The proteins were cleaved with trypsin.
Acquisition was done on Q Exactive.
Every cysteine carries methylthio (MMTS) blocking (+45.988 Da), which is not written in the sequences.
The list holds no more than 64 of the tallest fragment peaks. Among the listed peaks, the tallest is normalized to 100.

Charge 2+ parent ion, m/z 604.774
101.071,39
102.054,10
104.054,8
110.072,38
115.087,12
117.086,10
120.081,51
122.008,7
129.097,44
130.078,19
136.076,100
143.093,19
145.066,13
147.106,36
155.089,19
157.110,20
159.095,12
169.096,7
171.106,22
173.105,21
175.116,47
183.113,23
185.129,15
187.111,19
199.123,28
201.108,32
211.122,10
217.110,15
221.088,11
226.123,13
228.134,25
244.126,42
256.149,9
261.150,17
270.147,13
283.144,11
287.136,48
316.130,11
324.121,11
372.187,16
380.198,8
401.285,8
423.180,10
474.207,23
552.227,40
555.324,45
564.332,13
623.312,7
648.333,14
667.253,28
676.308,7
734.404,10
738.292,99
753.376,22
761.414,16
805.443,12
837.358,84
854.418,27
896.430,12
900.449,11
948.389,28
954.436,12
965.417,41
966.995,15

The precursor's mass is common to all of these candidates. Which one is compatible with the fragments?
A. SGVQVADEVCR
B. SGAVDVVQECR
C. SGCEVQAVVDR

A (SGVQVADEVCR). Series b and y, matched ions: 10 for A, 2 for B and 1 for C.

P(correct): 0.99
Assigned peaks: imm. Q 101.071, imm. E 102.054, y1-H2O 157.110, y1 175.116, b3-H2O 226.123, b3 244.126, y2 324.121, b4 372.187, y3 423.180, y8-H2O++ 474.207, y4 552.227, y5 667.253, y6 738.292, y7 837.358, y8-NH3 948.389, y8 965.417